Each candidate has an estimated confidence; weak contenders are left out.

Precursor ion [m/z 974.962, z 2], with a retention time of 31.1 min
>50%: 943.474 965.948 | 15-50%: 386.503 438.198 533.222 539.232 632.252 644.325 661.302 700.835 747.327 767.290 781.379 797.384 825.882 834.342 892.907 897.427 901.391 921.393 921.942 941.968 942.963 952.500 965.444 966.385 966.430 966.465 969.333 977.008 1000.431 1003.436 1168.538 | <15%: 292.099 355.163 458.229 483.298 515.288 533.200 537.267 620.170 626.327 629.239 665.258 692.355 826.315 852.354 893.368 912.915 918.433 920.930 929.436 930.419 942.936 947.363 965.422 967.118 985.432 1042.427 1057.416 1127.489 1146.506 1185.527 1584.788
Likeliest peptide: ISVTNEHSESTLNVM(ox)SGK (strong)
Chemical formula: C79H133N23O32S; Calculated mass: 1947.9208 Da; Matched intensity: 27%; Backbone bonds with an ion: 7 of 17; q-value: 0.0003
Annotation: 438.198 -> y4, 515.288 -> b5, 537.267 -> y5, 626.327 -> b6-H2O, 644.325 -> b6, 781.379 -> b7, 892.907 -> b17-H2O++, 918.433 -> y17++, 942.963 -> prec-CH4SO++, 965.948 -> prec-H2O++, 966.465 -> prec-NH3++, 1168.538 -> y11, 1185.527 -> b11

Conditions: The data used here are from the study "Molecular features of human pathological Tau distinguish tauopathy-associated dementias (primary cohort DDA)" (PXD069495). The sample analysed here came from Homo sapiens. Sample details: material: cerebral cortex; clinical group: chronic traumatic encephalopathy; extract: sarkosyl-insoluble fraction. The digesting enzyme was trypsin. The data come from timsTOF Pro.